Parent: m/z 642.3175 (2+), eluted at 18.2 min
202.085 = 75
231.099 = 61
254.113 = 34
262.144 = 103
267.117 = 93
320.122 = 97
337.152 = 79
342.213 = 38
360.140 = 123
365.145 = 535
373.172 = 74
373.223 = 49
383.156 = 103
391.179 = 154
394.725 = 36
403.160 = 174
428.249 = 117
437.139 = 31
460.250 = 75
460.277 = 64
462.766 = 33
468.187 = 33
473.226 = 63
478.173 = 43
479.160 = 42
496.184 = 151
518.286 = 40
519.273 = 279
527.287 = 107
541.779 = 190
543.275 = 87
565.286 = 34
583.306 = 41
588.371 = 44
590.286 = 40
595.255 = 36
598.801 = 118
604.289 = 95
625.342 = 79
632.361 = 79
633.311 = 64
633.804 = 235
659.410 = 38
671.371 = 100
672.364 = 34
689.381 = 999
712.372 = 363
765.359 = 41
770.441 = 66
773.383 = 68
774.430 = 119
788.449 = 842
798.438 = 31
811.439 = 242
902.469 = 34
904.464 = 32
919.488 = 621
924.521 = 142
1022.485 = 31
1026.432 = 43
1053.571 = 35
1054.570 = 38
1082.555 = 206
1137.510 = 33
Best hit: SNYMVGLKEDK
Posterior probability: 0.99
Modified residues: none
Molecular formula: C55H90N14O19S
Mass error: -1.8 ppm
Explained intensity: 68%
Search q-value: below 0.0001
Precursor neutral mass: 1282.620 Da
Order not fixed by the main ion series: none
Annotated peaks: 202.085 is b2+ | 262.144 is y2+ | 337.152 is a3+ | 365.145 is b3+ | 373.172 is y3-H2O+ | 391.179 is y3+ | 394.725 is y7++ | 428.249 is internal-GLKE | 460.250 is y8++ | 468.187 is a4+ | 478.173 is b4-H2O+ | 479.160 is b4-NH3+ | 496.184 is b4+ | 519.273 is y4+ | 541.779 is y9++ | 590.286 is y10-NH3++ | 595.255 is b5+ | 598.801 is y10++ | 632.361 is y5+ | 633.311 is p-H2O++ | 633.804 is p-NH3++ | 671.371 is y6-H2O+ | 672.364 is y6-NH3+ | 689.381 is y6+ | 765.359 is b7+ | 770.441 is y7-H2O+ | 788.449 is y7+ | 902.469 is y8-NH3+ | 919.488 is y8+ | 1022.485 is b9+ | 1082.555 is y9+ | 1137.510 is b10+
Probable second peptide in the scan: TEELVSHAIER (2+, m/z 642.33): 231.099 is b2+ | 360.140 is b3+ | 473.226 is b4+ | 625.342 is y5+ | 712.372 is y6+ | 811.439 is y7+ | 924.521 is y8+ | 1053.571 is y9+

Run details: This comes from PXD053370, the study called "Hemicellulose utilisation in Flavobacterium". The sample is from Flavobacterium sp. F52. Recorded for this sample: strain: DSM2064 (UW101); material: whole cells; medium: minimal A medium with xyloglucan. Protease used: trypsin. What were the spectra measured on? Orbitrap Fusion.